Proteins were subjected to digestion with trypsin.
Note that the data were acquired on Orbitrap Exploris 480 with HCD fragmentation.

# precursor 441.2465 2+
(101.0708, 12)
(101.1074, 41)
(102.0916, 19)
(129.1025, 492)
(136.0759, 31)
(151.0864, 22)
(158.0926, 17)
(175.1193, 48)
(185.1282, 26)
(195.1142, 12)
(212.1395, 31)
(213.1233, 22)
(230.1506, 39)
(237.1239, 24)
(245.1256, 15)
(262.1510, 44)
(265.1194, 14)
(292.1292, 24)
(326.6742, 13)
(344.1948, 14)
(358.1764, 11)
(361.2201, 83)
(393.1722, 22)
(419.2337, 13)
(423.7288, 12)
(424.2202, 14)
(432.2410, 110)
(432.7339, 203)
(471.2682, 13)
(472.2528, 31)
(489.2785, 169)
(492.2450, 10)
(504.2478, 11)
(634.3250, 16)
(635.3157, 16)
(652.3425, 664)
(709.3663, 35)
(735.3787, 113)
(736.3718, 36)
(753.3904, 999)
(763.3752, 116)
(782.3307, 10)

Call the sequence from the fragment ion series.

The 2+ precursor ion, m/z 441.2465, has neutral mass 880.478 Da.

y-ion ladder, read starting at the C-terminus, from H2O plus a proton (19.018):
y1 175.1193: +156.1015 = R
y2 262.1510: +87.0317 = S
y3 361.2201: +99.0691 = V
y4 489.2785: +128.0584 = Q
y5 652.3425: +163.0640 = Y
y6 753.3904: +101.0479 = T
From: last y ion; to: whole peptide (MH+); difference: 128.10 = K

The peptide that matches is KTYQVSR, with a calculated mass of 880.477 Da.

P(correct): 0.99
Fragment ions: y1 (175.1193); y2 (262.1510); y3 (361.2201); y4 (489.2785); y5 (652.3425); y5²⁺ (326.6742); y6 (753.3904); b2 (230.1506); y1-NH3 (158.0926); y2-NH3 (245.1256); y3-NH3 (344.1948); y4-H2O (471.2682); y4-NH3 (472.2528); y5-NH3 (635.3157); y6-H2O (735.3787); b2-H2O (212.1395); b2-NH3 (213.1233); b4-NH3 (504.2478); a1 (101.1074); prec-H2O²⁺ (432.2410); prec-NH3²⁺ (432.7339); internal TY-CO (237.1239); internal TY (265.1194); internal YQ (292.1292); internal TYQV (492.2450); imm(Q) (101.0708); imm(Y) (136.0759)